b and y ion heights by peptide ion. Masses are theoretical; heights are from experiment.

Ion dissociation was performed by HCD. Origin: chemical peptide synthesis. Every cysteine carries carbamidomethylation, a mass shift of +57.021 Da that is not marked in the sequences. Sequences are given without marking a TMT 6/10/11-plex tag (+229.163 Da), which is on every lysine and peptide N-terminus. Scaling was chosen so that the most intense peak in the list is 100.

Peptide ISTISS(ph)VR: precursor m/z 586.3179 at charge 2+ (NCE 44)
175.1190 : 100% = y1
531.3340 : 71% = b3
343.2543 : 33% = b1
274.1874 : 29% = y2
644.4180 : 29% = b4
430.2863 : 23% = b2

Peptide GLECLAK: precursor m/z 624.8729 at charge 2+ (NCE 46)
287.1917 : 100% = b1
529.3184 : 65% = b3
376.2757 : 56% = y1
400.2757 : 49% = b2
689.3490 : 48% = b4
447.3128 : 44% = y2
560.3969 : 14% = y3
802.4330 : 14% = b5
720.4276 : 11% = y4
873.4702 : 5% = b6
849.4702 : 3% = y5
962.5542 : 2% = y6

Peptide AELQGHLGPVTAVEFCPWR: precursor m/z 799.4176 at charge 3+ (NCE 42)
728.4140 : 100% = b5
671.3926 : 58% = b4
430.2499 : 46% = b2
433.2401 : 32% = b6^2
543.3340 : 32% = b3
765.3501 : 16% = y5
175.1190 : 15% = y1
458.2510 : 13% = y3
518.2928 : 13% = b8^2
301.2073 : 12% = b1
865.4730 : 12% = b6
1165.5459 : 11% = y9
1418.6885 : 11% = y12
1064.4982 : 10% = y8
894.3927 : 9% = y6
1361.6671 : 8% = y11
993.4611 : 7% = y7
489.7821 : 6% = b7^2
618.2817 : 5% = y4
616.3535 : 3% = b10^2
978.5570 : 3% = b7
1531.7726 : 3% = y13
361.1983 : 2% = y2
702.3959 : 2% = b12^2
1035.5785 : 2% = b8
1264.6143 : 2% = y10

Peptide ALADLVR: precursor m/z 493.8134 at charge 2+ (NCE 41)
600.3555 : 100% = b4
175.1190 : 68% = y1
387.2714 : 45% = y3
713.4395 : 21% = b5
301.2073 : 17% = b1
414.2914 : 14% = b2
485.3285 : 9% = b3
686.4196 : 6% = y6
573.3355 : 5% = y5
274.1874 : 4% = y2
502.2984 : 3% = y4

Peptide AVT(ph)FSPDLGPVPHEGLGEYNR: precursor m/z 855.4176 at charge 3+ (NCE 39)
1171.5491 : 100% = y10
808.3948 : 74% = y7
937.4374 : 65% = y8
301.2073 : 58% = b1
537.7518 : 46% = y9^2
400.2757 : 37% = b2
586.2782 : 33% = y10^2
175.1190 : 25% = y1
1074.4963 : 24% = y9
452.2252 : 21% = y3
638.2892 : 21% = y5
751.3734 : 13% = y6
815.3902 : 13% = b5
1027.4698 : 13% = b7
1367.6703 : 10% = y12
1197.5754 : 9% = b9
1424.6917 : 9% = y13
1270.6174 : 7% = y11
289.1619 : 5% = y2
581.2678 : 5% = y4
769.3915 : 5% = y14^2
1537.7758 : 5% = y14
635.8124 : 4% = y11^2
712.8495 : 4% = y13^2

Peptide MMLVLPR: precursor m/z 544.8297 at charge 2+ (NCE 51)
492.2512 : 100% = b2
605.3353 : 58% = b3
361.2107 : 57% = b1
175.1190 : 33% = y1
272.1717 : 21% = y2
704.4037 : 9% = b4
385.2558 : 5% = y3
484.3242 : 3% = y4
597.4083 : 3% = y5
728.4487 : 3% = y6

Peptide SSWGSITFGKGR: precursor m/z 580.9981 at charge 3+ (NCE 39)
734.3671 : 100% = b5
783.9377 : 48% = b11^2
647.3350 : 45% = b4
712.8960 : 44% = y11^2
175.1190 : 41% = y1
576.3403 : 30% = y9^2
894.5359 : 29% = y6
847.4511 : 27% = b6
317.2022 : 26% = b1
669.3800 : 25% = y10^2
404.2343 : 24% = b2
447.7716 : 22% = y6^2
590.3136 : 22% = b3
646.4198 : 21% = y4
397.2477 : 20% = y5^2
323.7135 : 15% = y4^2
755.4269 : 14% = b10^2
948.4988 : 14% = b7
1151.6735 : 10% = y9
232.1404 : 8% = y2
547.8296 : 8% = y8^2
504.3136 : 7% = y7^2
1007.6199 : 6% = y7
1094.6520 : 6% = y8
1337.7527 : 5% = y10
295.2028 : 4% = y3^2

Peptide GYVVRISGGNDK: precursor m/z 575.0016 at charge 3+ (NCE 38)
376.2757 : 100% = y1
549.3234 : 77% = b3
674.3646 : 77% = b11^2
402.7501 : 44% = b5^2
806.4205 : 35% = y6
719.3885 : 33% = y5
450.2550 : 26% = b2
648.3918 : 23% = b4
491.3027 : 19% = y2
662.3671 : 16% = y4
919.5046 : 14% = y7
287.1917 : 13% = b1
605.3456 : 10% = y3
616.8511 : 8% = b10^2
637.3749 : 8% = y10^2
718.9066 : 8% = y11^2
502.8082 : 6% = b7^2
587.8407 : 6% = y9^2
531.3189 : 5% = b8^2
459.2921 : 3% = b6^2
538.3065 : 3% = y8^2
303.1765 : 2% = y3^2
460.2560 : 2% = y7^2
559.8296 : 2% = b9^2
360.1979 : 1% = y5^2
804.4929 : 1% = b5

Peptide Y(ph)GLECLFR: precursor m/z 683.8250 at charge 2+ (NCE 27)
175.1190 : 100% = y1
595.3021 : 77% = y4
772.3480 : 77% = b4
1045.4626 : 40% = b6
1192.5311 : 39% = b7
932.3787 : 31% = b5
322.1874 : 30% = y2
643.3054 : 29% = b3
435.2714 : 20% = y3
473.1999 : 19% = b1
894.4502 : 18% = y7
724.3447 : 10% = y5
530.2213 : 7% = b2

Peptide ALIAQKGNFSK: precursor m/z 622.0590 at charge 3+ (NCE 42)
301.2073 : 100% = b1
414.2914 : 99% = b2
527.3754 : 58% = b3
376.2757 : 38% = y1
781.4406 : 37% = y5
463.3078 : 32% = y2
598.4125 : 31% = b4
669.4007 : 28% = y8^2
726.4711 : 27% = b5
610.3762 : 20% = y3
627.9003 : 17% = b8^2
725.9427 : 14% = y9^2
569.8528 : 13% = y6^2
724.4191 : 12% = y4
633.8821 : 11% = y7^2
570.8789 : 8% = b7^2
701.4346 : 8% = b9^2
542.3682 : 7% = b6^2
1138.6985 : 6% = y6
1337.7942 : 6% = y8
744.9506 : 3% = b10^2